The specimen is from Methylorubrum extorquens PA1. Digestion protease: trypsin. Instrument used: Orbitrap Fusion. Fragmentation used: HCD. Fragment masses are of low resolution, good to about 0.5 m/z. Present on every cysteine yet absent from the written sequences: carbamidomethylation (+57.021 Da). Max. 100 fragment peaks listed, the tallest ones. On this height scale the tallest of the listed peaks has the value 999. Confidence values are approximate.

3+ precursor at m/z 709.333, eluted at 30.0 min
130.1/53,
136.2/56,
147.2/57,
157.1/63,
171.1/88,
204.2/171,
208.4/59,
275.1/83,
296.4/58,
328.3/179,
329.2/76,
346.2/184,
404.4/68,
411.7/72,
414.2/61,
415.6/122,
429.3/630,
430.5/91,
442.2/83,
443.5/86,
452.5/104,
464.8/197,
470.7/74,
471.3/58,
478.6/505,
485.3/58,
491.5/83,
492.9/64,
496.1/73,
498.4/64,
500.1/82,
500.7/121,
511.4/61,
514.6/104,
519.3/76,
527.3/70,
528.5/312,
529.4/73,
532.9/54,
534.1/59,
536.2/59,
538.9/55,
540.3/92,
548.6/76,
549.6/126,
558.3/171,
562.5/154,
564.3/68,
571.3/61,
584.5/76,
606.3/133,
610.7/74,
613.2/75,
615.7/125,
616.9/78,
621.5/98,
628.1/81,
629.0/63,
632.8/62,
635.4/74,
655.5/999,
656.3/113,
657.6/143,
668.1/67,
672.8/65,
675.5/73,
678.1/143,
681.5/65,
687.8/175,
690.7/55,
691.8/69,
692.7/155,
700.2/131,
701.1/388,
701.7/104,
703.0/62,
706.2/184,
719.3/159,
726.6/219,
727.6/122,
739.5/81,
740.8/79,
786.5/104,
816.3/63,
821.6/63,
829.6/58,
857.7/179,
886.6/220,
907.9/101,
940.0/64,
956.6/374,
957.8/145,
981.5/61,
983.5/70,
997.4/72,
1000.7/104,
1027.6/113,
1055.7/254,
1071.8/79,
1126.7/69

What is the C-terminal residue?
K, that is, lysine.

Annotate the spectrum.
147.2 y1 | 204.2 y2 | 275.1 y3 | 429.3 y5 | 430.5 y5 isotope | 478.6 b9++ | 500.7 y10++ | 528.5 b10++ | 558.3 y6 | 655.5 y7 | 656.3 y7 isotope | 657.6 b6 | 701.1 b13++ | 726.6 y8 | 727.6 y8 isotope | 786.5 b7 | 857.7 b8 | 886.6 y9 | 956.6 b9 | 957.8 b9 isotope | 1000.7 y10 | 1055.7 b10 | 1071.8 y11 | 1126.7 b11

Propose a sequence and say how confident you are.
AGENEREAVVANCAPEGPAGK
P(correct): 0.99

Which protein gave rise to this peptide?
Collagen-like protein (TK0001_5335, A0A2N9AX65), residues 120 to 140 (other genes whose proteins hold it: 1).

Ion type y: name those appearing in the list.
y1, y2, y3, y5, y6, y7, y8, y9, y10 and y11.

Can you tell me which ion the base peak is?
You are looking at y7 at m/z 655.5, which corresponds to the last 7 residues (PEGPAGK), charge 1+.

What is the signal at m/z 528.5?
At m/z 528.5: b10++, corresponding to the first 10 residues (AGENEREAVV), charge 2+.